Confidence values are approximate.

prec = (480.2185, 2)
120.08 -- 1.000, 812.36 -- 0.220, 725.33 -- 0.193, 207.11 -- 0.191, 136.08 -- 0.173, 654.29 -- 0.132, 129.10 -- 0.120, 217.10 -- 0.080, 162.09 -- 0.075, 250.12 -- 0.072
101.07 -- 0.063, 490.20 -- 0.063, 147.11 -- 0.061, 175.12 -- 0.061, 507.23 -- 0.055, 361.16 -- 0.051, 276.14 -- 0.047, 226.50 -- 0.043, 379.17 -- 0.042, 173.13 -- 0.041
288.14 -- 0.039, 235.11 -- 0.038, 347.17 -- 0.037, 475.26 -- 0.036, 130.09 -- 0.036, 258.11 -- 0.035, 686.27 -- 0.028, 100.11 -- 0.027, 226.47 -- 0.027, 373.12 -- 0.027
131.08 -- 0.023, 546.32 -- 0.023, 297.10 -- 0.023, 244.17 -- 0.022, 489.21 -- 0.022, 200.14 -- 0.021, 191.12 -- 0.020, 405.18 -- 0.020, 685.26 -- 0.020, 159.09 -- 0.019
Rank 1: FSAFQECK - 0.99
Modified residues: none; Chemical formula: C43H62N10O13S; Theoretical neutral mass: 958.4219 Da; Precursor error: +0.6 ppm; Matched intensity: 78%; Bonds covered: 7 of 7; Protein: DNA replication licensing factor MCM7 (MCM7, P38132); Residues: 307-314; Protein's organism: Saccharomyces cerevisiae; Precursor neutral mass: 958.422 Da; Order taken from the database: none
Peak assignments: [(120.08, "F immonium"), (812.36, "y_7+"), (725.33, "y_6+"), (207.11, "a_2+"), (654.29, "y_5+"), (129.10, "y_1-H2O+"), (217.10, "b_2-H2O+"), (250.12, "y_2+"), (101.07, "Q immonium"), (490.20, "y_4-NH3+"), (147.11, "y_1+"), (507.23, "y_4+"), (361.16, "y_3-H2O+"), (276.14, "internal FQ"), (379.17, "y_3+"), (288.14, "b_3-H2O+"), (235.11, "b_2+"), (347.17, "internal AFQ"), (130.09, "y_1-NH3+"), (258.11, "internal QE"), (405.18, "internal FQE")]

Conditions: Source species: Saccharomyces cerevisiae. The sample: strain: W303 background; material: cell extract immunoprecipitate; time: mid S-phase; extract: IgG immunoprecipitation, gel lane cut into 40 slices. Proteolysis: trypsin. What were the spectra measured on? Orbitrap Exploris 480.